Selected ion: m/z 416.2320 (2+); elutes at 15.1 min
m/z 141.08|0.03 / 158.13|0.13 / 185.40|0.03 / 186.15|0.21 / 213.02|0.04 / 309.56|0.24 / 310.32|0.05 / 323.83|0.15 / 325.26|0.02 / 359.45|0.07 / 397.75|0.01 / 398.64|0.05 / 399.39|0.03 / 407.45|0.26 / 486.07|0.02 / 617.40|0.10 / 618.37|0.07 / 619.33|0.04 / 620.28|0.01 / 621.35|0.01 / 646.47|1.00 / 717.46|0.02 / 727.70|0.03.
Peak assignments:
646.47: y6
323.83: y6^2+
359.45: y7^2+ +A
186.15: b2 +NA
158.13: a2
407.45: precursor-H2O^2+
Interpretation: NAPTLTSK
Match confidence: 90%
Modified residues: none | Formula: C35H62N10O13 | Intensity explained: 70% | Backbone bonds with an ion: 2 of 7 | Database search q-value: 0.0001 | Order taken from the database: P3-K8

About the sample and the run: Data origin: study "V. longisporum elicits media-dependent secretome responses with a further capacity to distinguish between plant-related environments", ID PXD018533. Species: Verticillium longisporum. Sample conditions: strain: Vl43; material: culture supernatant (exoproteome); medium: simulated xylem medium; time: 4 days in test medium after 4 days pre-culture. The protein sample was treated with trypsin for digestion. Recorded with CID fragmentation (instrument: LTQ Orbitrap Velos). Low-resolution MS/MS; allow 0.5 m/z on fragment masses.